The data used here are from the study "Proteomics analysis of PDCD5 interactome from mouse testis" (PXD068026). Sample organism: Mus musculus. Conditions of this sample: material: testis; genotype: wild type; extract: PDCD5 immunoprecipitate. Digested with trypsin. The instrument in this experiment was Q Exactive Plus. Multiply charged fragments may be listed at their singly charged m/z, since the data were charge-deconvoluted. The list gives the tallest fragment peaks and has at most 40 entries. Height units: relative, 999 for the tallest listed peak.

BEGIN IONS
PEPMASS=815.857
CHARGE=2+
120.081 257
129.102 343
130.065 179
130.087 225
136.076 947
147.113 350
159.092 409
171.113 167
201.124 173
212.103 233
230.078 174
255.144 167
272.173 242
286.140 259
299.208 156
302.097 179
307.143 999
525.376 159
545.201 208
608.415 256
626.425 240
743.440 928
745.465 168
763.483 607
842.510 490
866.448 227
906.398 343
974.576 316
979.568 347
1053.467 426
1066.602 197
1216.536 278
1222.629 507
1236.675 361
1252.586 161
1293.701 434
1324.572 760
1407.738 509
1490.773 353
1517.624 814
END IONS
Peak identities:
y1: 147.113
y2: 307.143
y4: 545.201
y7: 906.398
y8: 1053.467
y9: 1216.536
y12: 1517.624
b2: 171.113
b3: 286.140
b11: 1324.572
y1-H2O: 129.102
y1-NH3: 130.087
internal GDE: 302.097
immonium F: 120.081
immonium Y: 136.076
Potential peptides:
1. IGDEYFTFITDC[+57.0215]K + a sodium ion in place of a proton (+21.982 Da) (site open) [90%]
Source protein: T-complex protein 1 subunit gamma (Cct3, P80318)
Measured neutral mass: 1629.699 Da